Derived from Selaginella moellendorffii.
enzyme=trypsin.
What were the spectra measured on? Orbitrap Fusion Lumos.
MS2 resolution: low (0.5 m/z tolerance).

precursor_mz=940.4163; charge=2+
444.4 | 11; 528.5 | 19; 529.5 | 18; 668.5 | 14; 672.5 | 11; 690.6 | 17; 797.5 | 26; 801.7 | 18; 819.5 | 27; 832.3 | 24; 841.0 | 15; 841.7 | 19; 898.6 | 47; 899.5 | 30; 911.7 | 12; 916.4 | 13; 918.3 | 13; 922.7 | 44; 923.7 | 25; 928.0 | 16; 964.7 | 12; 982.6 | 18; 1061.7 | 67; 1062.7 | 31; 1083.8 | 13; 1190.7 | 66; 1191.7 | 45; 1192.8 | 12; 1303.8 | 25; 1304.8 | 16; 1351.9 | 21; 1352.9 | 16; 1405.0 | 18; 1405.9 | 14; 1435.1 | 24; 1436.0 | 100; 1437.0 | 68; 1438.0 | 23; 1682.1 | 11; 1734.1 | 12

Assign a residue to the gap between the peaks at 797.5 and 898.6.
The match is threonine (T): gap 101.1, residue mass 101.0.

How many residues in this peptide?
15 residues long.

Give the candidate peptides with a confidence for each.
AQFETLEYTEDDYQK
Estimated probability: 0.99

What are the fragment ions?
m/z 668.5: y5+
m/z 797.5: y6+
m/z 898.6: y7+
m/z 1061.7: y8+
m/z 1190.7: y9+
m/z 1303.8: y10+
m/z 1405.0: y11+
m/z 841.0: y13++
m/z 690.6: b6+
m/z 819.5: b7+
m/z 982.6: b8+
m/z 1083.8: b9+
m/z 1734.1: b14+
m/z 672.5: b6-H2O+
m/z 801.7: b7-H2O+
m/z 964.7: b8-H2O+
m/z 899.5: y7+ isotope
m/z 1062.7: y8+ isotope
m/z 1191.7: y9+ isotope
m/z 1304.8: y10+ isotope
m/z 1405.9: y11+ isotope

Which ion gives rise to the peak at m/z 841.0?
The ion observed at m/z 841.0 is y13++. It represents the last 13 residues (FETLEYTEDDYQK), charge 2+.

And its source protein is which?
4-hydroxy-3-methylbut-2-en-1-yl diphosphate synthase (ferredoxin), chloroplastic (SELMODRAFT_149035, D8RQF1), residues 145 to 159; number of other genes with the same peptide: 1.

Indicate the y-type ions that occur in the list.
y5, y6, y7, y8, y9, y10, y11 and y13.